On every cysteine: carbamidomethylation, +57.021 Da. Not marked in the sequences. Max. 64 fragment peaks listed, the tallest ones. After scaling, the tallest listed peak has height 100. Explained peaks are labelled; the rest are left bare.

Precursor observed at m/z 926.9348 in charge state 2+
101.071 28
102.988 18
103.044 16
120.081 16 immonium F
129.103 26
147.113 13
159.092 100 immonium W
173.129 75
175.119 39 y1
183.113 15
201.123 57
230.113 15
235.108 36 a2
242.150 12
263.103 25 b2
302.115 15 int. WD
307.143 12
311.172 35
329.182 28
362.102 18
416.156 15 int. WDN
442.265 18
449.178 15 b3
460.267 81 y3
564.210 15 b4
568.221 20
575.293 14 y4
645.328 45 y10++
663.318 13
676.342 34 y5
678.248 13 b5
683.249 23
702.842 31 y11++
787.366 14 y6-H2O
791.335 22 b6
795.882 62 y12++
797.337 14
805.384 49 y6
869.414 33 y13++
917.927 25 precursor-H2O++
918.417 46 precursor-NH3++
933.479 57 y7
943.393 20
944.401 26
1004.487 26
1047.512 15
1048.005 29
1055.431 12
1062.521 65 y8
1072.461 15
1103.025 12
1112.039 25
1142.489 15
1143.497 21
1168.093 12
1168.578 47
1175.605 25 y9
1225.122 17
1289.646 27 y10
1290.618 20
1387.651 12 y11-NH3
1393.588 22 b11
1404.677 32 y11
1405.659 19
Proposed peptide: DFWDNLEKETDWVR - good, 90%
Elemental formula: C84H117N21O27
Error: +6.6 ppm
Share of listed intensity explained: 56%
Bond coverage: 12 of 13
From protein: Apolipoprotein A-I (Apoa1, Q00623)
Organism: Mus musculus
Observed mass: 1851.855 Da
Order not fixed by the main ion series: W12-V13

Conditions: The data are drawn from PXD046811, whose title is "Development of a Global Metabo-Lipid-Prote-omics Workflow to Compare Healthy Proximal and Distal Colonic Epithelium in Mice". Taxon: Mus musculus. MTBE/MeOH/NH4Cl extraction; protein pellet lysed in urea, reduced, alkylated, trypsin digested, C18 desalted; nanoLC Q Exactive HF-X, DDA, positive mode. Sample details: genotype: wild type; health: healthy. Cleavage enzyme: trypsin. Instrument = Q Exactive HF-X; fragmentation = HCD.